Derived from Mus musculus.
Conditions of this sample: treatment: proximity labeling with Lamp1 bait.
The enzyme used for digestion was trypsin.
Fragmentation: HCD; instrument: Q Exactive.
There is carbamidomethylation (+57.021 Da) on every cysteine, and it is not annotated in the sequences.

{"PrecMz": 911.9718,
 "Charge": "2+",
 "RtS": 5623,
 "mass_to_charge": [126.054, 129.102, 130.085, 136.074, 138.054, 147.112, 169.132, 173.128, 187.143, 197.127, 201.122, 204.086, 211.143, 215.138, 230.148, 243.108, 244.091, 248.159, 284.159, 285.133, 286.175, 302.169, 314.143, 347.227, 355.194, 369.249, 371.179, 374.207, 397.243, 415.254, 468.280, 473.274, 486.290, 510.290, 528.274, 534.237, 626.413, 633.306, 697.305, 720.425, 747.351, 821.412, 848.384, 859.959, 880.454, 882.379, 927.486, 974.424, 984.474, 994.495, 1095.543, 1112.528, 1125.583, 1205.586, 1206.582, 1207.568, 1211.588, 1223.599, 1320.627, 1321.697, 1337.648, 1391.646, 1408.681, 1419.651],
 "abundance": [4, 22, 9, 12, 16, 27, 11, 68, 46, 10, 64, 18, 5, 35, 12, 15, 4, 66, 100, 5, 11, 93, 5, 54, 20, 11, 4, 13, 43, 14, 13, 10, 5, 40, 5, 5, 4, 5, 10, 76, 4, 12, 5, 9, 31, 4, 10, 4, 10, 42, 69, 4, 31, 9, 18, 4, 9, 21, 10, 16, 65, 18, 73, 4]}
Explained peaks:
- 147.112: y1
- 248.159: y2
- 347.227: y3
- 510.290: y4
- 720.425: y6
- 880.454: y7
- 994.495: y8
- 1095.543: y9
- 1223.599: y10
- 1337.648: y11
- 1408.681: y12
- 201.122: b2
- 302.169: b3
- 415.254: b4
- 486.290: b5
- 129.102: y1-H2O
- 130.085: y1-NH3
- 230.148: y2-H2O
- 1205.586: y10-H2O
- 1206.582: y10-NH3
- 1320.627: y11-NH3
- 1391.646: y12-NH3
- 284.159: b3-H2O
- 397.243: b4-H2O
- 468.280: b5-H2O
- 173.128: a2
- 187.143: internal IT-CO
- 197.127: internal IT-H2O
- 211.143: internal PL
- 215.138: internal IT
- 243.108: internal NQ
- 286.175: internal TIA
- 314.143: internal ANQ
- 374.207: internal PLY
- 473.274: internal PLYV
- 534.237: internal CPLY
- 136.074: imm(Y)
Match: SITIANQTNCPLYVTK, probability 0.99
PTMs: only the fixed ones
Calculated monoisotopic mass: 1821.9295 Da
Mass error: -0.2 ppm
Matched intensity: 83%
Bonds covered: 13 of 15